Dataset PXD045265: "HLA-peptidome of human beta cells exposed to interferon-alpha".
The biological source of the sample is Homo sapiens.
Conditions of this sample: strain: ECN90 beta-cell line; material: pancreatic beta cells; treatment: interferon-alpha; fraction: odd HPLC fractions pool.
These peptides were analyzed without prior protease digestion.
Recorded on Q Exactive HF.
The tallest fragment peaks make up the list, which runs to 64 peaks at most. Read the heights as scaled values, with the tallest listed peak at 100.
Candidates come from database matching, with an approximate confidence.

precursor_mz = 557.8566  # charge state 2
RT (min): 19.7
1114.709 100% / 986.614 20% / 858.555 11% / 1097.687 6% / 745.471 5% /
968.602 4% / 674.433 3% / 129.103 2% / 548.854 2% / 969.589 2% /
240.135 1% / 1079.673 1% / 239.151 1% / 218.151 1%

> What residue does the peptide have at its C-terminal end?
The residue is lysine (K).

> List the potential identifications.
KQLATKAARK [99%]

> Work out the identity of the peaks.
parent at 1114.71, y9 at 986.61, y8 at 858.56, y7 at 745.47, b9 at 968.60, y6 at 674.43, y1-H2O at 129.10, parent-H2O^2 at 548.85, y9-NH3 at 969.59, b2-NH3 at 240.14, b2-H2O at 239.15

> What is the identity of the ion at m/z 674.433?
The ion observed at m/z 674.433 is y6. It represents the last 6 residues (TKAARK), charge 1+.

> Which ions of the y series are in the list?
y6, y7, y8 and y9.